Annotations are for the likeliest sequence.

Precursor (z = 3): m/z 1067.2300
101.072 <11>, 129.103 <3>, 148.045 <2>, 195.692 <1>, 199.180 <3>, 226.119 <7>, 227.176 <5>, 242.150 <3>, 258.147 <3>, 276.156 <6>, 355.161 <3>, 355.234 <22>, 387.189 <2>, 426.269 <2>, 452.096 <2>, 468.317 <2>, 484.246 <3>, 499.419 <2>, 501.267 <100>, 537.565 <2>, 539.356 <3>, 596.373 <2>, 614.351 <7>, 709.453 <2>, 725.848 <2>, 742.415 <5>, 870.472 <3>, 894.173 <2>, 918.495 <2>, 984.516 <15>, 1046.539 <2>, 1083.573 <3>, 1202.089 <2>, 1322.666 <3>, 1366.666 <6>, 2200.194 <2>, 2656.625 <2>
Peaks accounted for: 501.267 is y4, 355.234 is b3, 984.516 is y8, 101.072 is immonium Q, 614.351 is y5, 226.119 is internal-PQ, 276.156 is y2, 227.176 is b2, 742.415 is y6, 242.150 is internal-LQ, 539.356 is b5, 870.472 is y7, 258.147 is y2-H2O, 1322.666 is y11-NH3, 355.161 is internal-PQE, 129.103 is y1-H2O, 484.246 is y4-NH3, 199.180 is a2, 1083.573 is y9, 468.317 is b4, 709.453 is b7, 596.373 is b6, 1202.089 is y22(2+), 387.189 is y3-NH3, 426.269 is internal-LQIA
Best candidate: LLQIAGISPHGNALGASMQQQVNQQIPQEK with an M+1 precursor (highly likely, 85%)
Chemical formula: C137H228N42O44S; Monoisotopic mass: 3197.6615 Da; Share of listed intensity explained: 90%; Cleavages seen: 14 of 29; From protein: ATP-dependent clpX-like chaperone, mitochondrial (CLPX, O76031); Species: Homo sapiens; Order not fixed by the main ion series: P9-Q21, P27-Q28, E29-K30

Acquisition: The sample was prepared from Homo sapiens. Conditions of this sample: material: cell line. Proteins were cut into peptides with trypsin. The spectra were recorded with HCD fragmentation.